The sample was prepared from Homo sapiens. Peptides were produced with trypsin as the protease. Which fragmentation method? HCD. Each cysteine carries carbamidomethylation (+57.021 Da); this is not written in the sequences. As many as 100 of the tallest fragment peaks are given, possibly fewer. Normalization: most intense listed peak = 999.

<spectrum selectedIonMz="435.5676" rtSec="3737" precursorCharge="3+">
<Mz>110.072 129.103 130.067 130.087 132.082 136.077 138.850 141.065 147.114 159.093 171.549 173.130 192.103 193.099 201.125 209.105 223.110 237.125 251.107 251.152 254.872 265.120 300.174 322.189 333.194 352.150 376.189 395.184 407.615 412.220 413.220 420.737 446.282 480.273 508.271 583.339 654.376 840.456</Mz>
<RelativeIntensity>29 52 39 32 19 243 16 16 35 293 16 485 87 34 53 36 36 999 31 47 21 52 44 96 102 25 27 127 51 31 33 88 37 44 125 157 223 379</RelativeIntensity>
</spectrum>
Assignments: 147.114: y1, 333.194: y2, 446.282: y3, 583.339: y4, 654.376: y5, 840.456: y6, 265.120: b2, 352.150: b3, 129.103: y1-H2O, 130.087: y1-NH3, 412.220: y6-NH3²⁺, 237.125: a2, 173.130: int. SL-CO, 201.125: int. SL, 209.105: int. AH, 251.152: int. HL, 300.174: int. LW, 322.189: int. AHL, 395.184: int. WAH, 508.271: int. LWAH, 110.072: imm. H, 136.077: imm. Y, 159.093: imm. W
Possible peptides:
1. TYSLWAHLWK - 99%
Molecular formula: C65H89N15O14; Theoretical neutral mass: 1303.6713 Da; Mass error: +7.4 ppm; Explained intensity: 87%; Bond coverage: 8 of 9; From protein: Phosphatidylinositol-3-phosphate phosphatase MTMR7 (MTMR7, Q9Y216); Precursor neutral mass: 1303.681 Da; Order not shown by the fragments: T1-Y2